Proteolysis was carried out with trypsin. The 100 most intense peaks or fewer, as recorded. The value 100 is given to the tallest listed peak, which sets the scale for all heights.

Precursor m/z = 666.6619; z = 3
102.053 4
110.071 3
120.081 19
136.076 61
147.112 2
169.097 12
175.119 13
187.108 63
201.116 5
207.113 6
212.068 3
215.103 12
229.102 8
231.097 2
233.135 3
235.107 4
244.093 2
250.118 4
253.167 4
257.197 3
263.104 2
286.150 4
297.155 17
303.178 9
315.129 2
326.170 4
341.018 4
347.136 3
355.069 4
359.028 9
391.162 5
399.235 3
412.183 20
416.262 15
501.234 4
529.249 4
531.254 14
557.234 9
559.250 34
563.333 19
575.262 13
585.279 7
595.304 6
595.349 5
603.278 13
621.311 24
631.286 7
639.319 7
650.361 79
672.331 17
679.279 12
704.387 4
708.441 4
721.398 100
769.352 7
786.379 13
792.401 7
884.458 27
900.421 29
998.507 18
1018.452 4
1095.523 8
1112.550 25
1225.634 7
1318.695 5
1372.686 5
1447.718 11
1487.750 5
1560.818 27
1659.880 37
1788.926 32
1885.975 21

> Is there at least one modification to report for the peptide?
No reportable modification.

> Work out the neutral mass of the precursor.
Neutral mass = 3 × (m/z − 1.00728) = 1996.964 Da.

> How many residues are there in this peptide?
It contains 17 residues.

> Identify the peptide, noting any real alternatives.
DVPAQDFINNYASFLQR
Match confidence: confident

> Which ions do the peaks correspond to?
immonium F 120.08, immonium Y 136.08, int. PA 169.10, y1 175.12, a2 187.11, int. YA-28 207.11, b2 215.10, int. YA 235.11, int. QD 244.09, int. DF 263.10, y2-17 286.15, int. PAQ 297.16, y2 303.18, int. AQD 315.13, int. QDF 391.16, y3-17 399.24, int. PAQD 412.18, y3 416.26, int. PAQDF 559.25, y4 563.33, y5 650.36, int. PAQDFI 672.33, y6 721.40, y7 884.46, y8 998.51, y9-17 1095.52, y9 1112.55, y10 1225.63

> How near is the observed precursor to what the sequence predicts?
The m/z should be 666.6620 in theory, so the error is -0.2 ppm.

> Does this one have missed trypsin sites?
None present.

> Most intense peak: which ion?
m/z 721.398, ion y6, the last 6 residues (ASFLQR), charge 1+.